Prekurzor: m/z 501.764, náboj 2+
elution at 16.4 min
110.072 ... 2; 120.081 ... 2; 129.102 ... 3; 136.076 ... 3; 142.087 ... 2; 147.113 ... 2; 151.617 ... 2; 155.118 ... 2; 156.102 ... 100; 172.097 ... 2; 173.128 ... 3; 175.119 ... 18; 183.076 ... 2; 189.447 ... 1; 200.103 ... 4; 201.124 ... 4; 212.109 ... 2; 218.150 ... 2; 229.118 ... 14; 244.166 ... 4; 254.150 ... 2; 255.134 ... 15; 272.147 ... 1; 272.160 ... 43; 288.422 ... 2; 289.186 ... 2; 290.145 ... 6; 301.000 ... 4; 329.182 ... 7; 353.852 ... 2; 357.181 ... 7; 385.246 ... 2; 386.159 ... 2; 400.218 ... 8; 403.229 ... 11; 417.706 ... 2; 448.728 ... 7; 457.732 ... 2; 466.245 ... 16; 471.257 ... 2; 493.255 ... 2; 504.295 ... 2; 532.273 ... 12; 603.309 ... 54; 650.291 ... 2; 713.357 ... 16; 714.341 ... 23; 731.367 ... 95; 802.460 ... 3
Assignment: AK[Lactyl]QAEIDR - 0.90
Molecular formula: C41H71N13O16; Monoisotopic mass: 1001.5142 Da; Matched intensity: 70%; Precursor neutral mass: 1001.513 Da
Peak labels:
175.119 y1
290.145 y2
403.229 y3
532.273 y4
603.309 y5
731.367 y6
466.245 y7++
272.160 b2
400.218 b3
471.257 b4
713.357 y6-H2O
714.341 y6-NH3
357.181 y6-H2O++
457.732 y7-NH3++
254.150 b2-H2O
255.134 b2-NH3
244.166 a2
493.255 p-NH3++
200.103 internal-QA
201.124 internal-ID-CO
229.118 internal-ID
329.182 internal-K[Lactyl]Q

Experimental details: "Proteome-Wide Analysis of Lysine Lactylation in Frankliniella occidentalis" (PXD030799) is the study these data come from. Sample species: Frankliniella sp. BIOUG14947-G11. Conditions of this sample: material: whole insect; extract: anti-lactyllysine immunoaffinity enrichment. Enzyme used for proteolysis: trypsin. Spectra were recorded on Q Exactive HF using HCD fragmentation.